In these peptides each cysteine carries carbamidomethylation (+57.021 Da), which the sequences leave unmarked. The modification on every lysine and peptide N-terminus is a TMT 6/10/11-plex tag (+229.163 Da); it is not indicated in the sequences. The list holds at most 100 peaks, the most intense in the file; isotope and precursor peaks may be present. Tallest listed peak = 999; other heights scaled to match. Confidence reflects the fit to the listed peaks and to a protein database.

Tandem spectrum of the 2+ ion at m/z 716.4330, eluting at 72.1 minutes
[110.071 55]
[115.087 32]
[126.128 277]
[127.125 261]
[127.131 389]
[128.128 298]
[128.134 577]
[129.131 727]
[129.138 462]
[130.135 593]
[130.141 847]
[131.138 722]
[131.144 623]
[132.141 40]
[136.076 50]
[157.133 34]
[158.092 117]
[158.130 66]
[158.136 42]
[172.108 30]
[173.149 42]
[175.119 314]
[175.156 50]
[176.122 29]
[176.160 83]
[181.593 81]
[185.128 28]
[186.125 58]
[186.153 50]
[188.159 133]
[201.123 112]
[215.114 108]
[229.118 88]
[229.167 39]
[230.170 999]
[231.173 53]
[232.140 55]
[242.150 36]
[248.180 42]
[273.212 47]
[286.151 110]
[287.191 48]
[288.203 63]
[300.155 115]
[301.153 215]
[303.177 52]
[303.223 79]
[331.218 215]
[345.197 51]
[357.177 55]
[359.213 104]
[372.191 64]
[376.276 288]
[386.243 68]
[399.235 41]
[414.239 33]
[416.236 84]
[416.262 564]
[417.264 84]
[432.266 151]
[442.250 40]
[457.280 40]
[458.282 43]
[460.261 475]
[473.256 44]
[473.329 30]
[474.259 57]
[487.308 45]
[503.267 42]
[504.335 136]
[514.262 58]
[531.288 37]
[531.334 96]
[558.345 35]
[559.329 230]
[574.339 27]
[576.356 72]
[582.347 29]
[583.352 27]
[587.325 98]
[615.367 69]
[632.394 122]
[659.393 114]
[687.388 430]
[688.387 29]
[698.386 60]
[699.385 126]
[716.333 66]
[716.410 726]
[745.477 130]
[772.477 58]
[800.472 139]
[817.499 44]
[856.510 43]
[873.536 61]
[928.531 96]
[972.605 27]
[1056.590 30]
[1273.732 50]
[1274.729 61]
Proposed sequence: TEVQLQQK
Certainty: firm, 99%
Modifications: only the fixed ones
Elemental formula: C57[13C]8H112N14[15N]2O19
Theoretical neutral mass: 1430.8499 Da
Mass error: +1.1 ppm
Intensity explained: 65%
Backbone bonds with an ion: 7 of 7
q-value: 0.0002
Protein match: Golgin B1 (GOLGB1, A0A0B8RVV9)
Species: Sus scrofa
Measured neutral mass: 1430.851 Da
Order taken from the database: none
Peak identities:
376.276: y1
504.335: y2
632.394: y3
745.477: y4
873.536: y5
972.605: y6
331.218: b1
460.261: b2
559.329: b3
687.388: b4
800.472: b5
928.531: b6
1056.590: b7
487.308: y2-NH3
615.367: y3-NH3
856.510: y5-NH3
442.250: b2-H2O
303.223: a1
432.266: a2
531.334: a3
659.393: a4
772.477: a5
357.177: int EVQ
230.170: tag ion
126.128: reporter
127.125: reporter
127.131: reporter
128.128: reporter
128.134: reporter
129.131: reporter
129.138: reporter
130.135: reporter
130.141: reporter
131.138: reporter
131.144: reporter
132.141: reporter 13C
231.173: tag ion 13C
688.387: b4 13C

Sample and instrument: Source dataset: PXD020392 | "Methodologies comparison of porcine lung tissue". Species: Sus scrofa domesticus. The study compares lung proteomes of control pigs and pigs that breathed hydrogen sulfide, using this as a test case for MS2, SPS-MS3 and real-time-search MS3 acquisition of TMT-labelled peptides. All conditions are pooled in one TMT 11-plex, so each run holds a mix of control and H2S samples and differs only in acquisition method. Protein cleavage by trypsin. Fragment spectra were generated by HCD and measured on Orbitrap Fusion Lumos.